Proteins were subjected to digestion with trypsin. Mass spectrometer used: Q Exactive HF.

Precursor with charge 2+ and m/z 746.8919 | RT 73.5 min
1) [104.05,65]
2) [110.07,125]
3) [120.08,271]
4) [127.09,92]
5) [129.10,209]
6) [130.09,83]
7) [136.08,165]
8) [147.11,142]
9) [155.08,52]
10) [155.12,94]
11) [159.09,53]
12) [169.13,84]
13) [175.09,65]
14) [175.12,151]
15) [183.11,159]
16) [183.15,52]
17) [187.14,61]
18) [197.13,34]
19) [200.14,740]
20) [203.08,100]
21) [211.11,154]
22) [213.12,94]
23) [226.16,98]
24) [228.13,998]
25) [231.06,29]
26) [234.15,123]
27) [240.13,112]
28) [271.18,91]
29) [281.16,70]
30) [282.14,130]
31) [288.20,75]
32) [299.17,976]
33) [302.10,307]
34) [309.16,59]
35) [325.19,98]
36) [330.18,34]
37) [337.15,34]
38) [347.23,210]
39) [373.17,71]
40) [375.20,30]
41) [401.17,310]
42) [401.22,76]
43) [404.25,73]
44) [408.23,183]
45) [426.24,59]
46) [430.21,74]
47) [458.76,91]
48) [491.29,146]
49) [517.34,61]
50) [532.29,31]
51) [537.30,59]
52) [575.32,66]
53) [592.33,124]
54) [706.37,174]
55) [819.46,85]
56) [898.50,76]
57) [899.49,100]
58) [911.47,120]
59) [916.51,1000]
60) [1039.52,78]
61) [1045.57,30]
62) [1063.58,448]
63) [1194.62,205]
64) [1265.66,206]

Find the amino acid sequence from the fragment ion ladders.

Taking the precursor at m/z 746.8919 with its charge of 2+, we get a neutral mass of 1491.769 Da.

y series read C-terminus first; origin at water plus a proton (19.018):
y1 147.11: +128.09 = K
y3 347.23: +200.12 = a gap that fits L/I + S, or T + V (order open)
y4 404.25: +57.02 = G
y5 491.29: +87.04 = S
y6 592.33: +101.04 = T
y7 706.37: +114.04 = N
y8 819.46: +113.09 = L/I
y9 916.51: +97.05 = P
y10 1063.58: +147.07 = F
y11 1194.62: +131.04 = M
y12 1265.66: +71.04 = A
Remaining mass between the last y ion and MH+: 227.12 = a gap that fits L/I + N, or Q + V (order open)

b series, read from the N-terminus, starting from a proton (1.007):
b2 228.13: +227.12 = a gap that fits A + R, or L/I + N, or Q + V (order open)
b3 299.17: +71.04 = A
b4 430.21: +131.04 = M

So far the sequence reads [227.12 Da]AMFPLNTSG[200.12 Da]K, with masses in place of the unread parts. L stands for leucine or isoleucine, which have the same mass.

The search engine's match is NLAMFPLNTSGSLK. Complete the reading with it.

227.12 Da is NL, whose residues add up to 227.127.
200.12 Da is SL, whose residues add up to 200.116.
Calculated mass 1491.776 Da; observed 1491.769 Da.

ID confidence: very strong
Peak identities: 916.51 is y9 | 228.13 is b2 | 299.17 is b3 | 200.14 is a2 | 1063.58 is y10 | 120.08 is imm. F | 347.23 is y3 | 129.10 is y1-H2O | 1265.66 is y12 | 1194.62 is y11 | 706.37 is y7 | 211.11 is b2-NH3 | 491.29 is y5 | 147.11 is y1 | 282.14 is b3-NH3 | 592.33 is y6 | 203.08 is int AM | 899.49 is y9-NH3 | 325.19 is int PLN | 271.18 is a3 | 458.76 is y9(2+) | 819.46 is y8 | 130.09 is y1-NH3 | 898.50 is y9-H2O | 430.21 is b4 | 404.25 is y4 | 281.16 is b3-H2O | 104.05 is imm. M | 175.09 is int AM-CO | 426.24 is int PLNT | 1045.57 is y10-H2O